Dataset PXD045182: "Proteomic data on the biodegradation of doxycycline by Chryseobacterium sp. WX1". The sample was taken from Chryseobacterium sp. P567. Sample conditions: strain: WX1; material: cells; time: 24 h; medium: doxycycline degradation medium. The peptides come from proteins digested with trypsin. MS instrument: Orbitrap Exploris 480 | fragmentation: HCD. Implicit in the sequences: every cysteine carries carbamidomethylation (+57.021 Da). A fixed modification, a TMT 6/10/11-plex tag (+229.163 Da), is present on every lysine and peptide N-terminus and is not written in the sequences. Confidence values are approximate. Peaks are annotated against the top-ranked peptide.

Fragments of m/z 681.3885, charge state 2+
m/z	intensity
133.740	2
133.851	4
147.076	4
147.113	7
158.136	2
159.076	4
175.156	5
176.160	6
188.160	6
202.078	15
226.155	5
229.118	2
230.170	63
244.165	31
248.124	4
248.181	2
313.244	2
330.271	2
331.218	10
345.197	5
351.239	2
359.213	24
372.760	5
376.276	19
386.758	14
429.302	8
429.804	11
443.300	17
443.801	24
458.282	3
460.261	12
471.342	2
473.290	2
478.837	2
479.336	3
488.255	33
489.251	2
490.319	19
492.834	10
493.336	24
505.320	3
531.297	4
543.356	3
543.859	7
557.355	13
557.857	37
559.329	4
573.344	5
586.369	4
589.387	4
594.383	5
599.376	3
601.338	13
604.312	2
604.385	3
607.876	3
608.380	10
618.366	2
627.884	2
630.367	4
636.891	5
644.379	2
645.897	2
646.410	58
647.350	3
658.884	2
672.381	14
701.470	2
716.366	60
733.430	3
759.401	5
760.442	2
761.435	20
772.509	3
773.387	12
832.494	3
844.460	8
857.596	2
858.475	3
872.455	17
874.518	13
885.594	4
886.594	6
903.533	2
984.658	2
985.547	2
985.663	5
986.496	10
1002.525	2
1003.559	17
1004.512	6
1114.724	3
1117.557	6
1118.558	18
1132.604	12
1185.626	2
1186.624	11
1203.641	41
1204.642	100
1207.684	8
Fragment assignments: {"376.276": "y1 +K", "490.319": "y2 +N", "589.387": "y3 +V", "646.410": "y4 +G", "761.435": "y5 +D", "874.518": "y6 +I", "1003.559": "y7 +E", "359.213": "b1 +E", "488.255": "b2 +E", "601.338": "b3 +I", "716.366": "b4 +D", "773.387": "b5 +G", "872.455": "b6 +V", "986.496": "b7 +N", "473.290": "y2-NH3", "985.547": "y7-H2O", "331.218": "a1", "460.261": "a2", "573.344": "a3", "844.460": "a6", "672.381": "parent-H2O++", "230.170": "whole tag"}
Candidates: {"EEIDGVNK": "99%"}
Modifications: only the fixed ones; Monoisotopic mass: 1360.7604 Da; Error: +1.5 ppm; Intensity explained: 42%; Bond coverage: 7 of 7; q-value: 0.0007; Order taken from the database: none